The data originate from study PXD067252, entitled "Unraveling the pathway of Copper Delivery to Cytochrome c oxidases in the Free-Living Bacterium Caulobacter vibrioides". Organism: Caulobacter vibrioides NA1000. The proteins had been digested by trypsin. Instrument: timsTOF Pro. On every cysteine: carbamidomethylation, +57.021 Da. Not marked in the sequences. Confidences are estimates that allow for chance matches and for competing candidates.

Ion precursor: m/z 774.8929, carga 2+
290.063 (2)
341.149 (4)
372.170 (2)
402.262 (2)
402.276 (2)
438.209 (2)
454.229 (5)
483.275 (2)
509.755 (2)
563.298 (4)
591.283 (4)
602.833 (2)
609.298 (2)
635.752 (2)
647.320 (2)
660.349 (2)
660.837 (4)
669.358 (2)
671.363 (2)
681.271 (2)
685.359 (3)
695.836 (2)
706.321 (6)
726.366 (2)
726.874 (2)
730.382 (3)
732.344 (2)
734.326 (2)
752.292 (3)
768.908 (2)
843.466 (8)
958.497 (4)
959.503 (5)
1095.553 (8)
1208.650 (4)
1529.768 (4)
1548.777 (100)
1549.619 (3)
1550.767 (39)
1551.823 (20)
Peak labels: y7 730.382, y8 843.466, y9 958.497, y10 1095.553, y11 1208.650, y13++ 726.366, b3 341.149, b4 454.229, b5 591.283, b6 706.321, y12-NH3++ 660.349, parent 1548.777, y13++ isotope 726.874, y9 isotope 959.503
Possible peptides:
- PDQIHDIGQAEVAR	0.90
Calculated mass: 1547.7692 Da | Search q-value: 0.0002 | Taxon: Caulobacter vibrioides | Order not shown by the fragments: D2-Q3, G8-R14